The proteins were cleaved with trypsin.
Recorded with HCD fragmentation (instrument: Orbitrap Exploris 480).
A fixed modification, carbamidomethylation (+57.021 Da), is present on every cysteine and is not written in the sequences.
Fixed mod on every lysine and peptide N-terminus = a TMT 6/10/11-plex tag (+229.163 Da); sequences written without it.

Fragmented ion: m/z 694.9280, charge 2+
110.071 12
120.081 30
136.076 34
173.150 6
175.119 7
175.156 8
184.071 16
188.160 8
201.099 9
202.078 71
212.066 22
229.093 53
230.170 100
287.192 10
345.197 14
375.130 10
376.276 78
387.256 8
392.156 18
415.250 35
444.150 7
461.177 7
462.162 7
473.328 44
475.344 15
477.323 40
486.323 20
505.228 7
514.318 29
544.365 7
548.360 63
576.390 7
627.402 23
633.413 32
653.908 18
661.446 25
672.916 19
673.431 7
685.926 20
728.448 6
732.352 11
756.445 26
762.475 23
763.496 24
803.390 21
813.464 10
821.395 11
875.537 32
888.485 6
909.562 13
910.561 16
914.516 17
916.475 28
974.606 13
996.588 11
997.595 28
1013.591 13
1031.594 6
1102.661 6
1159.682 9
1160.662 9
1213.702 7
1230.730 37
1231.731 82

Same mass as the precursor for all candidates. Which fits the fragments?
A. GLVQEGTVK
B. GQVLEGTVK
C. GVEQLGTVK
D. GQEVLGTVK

B. Matched b and y fragment ions: 11 for A, 15 for B, 10 for C and 12 for D.

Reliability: 0.99
Fragment matches: cleaved tag 230.17, y1 376.28, b2 415.25, y6 875.54, y4 633.41, b3 514.32, b5 756.45, b4 627.40, a3 486.32, precursor-H2O++ 685.93, b7 914.52, y2 475.34, b8 1013.59, y7 974.61, b1 287.19, b6 813.46, a2 387.26, y3 576.39, y8 1102.66, a5 728.45